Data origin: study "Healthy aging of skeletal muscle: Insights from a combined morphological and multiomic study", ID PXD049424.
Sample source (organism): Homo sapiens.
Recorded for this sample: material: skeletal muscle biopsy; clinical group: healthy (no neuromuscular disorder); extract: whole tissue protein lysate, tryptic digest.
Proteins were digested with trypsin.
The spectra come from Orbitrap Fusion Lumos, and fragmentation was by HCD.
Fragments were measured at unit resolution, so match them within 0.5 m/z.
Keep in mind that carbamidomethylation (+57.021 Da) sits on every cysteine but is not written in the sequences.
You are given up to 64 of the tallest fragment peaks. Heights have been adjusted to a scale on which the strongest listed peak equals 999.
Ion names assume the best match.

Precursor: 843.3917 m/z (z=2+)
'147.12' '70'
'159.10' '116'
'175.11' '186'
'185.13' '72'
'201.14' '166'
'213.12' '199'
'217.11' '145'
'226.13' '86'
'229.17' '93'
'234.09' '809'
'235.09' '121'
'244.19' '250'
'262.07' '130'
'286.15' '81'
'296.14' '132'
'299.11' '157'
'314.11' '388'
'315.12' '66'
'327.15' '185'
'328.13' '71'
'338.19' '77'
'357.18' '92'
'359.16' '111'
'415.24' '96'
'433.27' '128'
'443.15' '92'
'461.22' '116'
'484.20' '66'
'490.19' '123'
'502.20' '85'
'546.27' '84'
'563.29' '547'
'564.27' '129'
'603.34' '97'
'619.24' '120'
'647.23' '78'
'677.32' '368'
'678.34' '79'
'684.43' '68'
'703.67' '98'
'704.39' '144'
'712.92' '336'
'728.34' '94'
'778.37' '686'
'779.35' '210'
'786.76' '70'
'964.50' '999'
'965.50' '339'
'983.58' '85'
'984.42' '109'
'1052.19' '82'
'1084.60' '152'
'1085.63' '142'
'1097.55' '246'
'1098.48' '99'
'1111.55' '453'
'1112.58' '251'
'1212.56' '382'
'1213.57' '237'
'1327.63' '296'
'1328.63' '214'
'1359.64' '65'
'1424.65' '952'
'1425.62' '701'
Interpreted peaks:
y1+ +R 175.11
y2+ +Y 338.19
y4+ +PQ 563.29
y5+ +N 677.32
y6+ +T 778.37
y7+ +W 964.50
y8+ +F 1111.55
y9+ +T 1212.56
y10+ +D 1327.63
y11+ +P 1424.65
y11++ 712.92
y12++ +F 786.76
b2+ +NF 262.07
b3+ +P 359.16
y4-NH3+ 546.27
b2-H2O+ 244.19
a2+ 234.09
W immonium 159.10
y4+ 13C 564.27
y5+ 13C 678.34
y6+ 13C 779.35
y7+ 13C 965.50
y8+ 13C 1112.58
y9+ 13C 1213.57
y10+ 13C 1328.63
y11+ 13C 1425.62
What it could be:
* NFPDTFWTNPQYR, 0.99
PTMs: none | Molecular formula: C79H104N20O22 | Calculated mass: 1684.7634 Da | Mass error: +3.2 ppm | Explained intensity: 67% | Bond coverage: 11 of 12 | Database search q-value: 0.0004 | From protein: Calpain-3 (CAPN3, P20807) | Taxon: Homo sapiens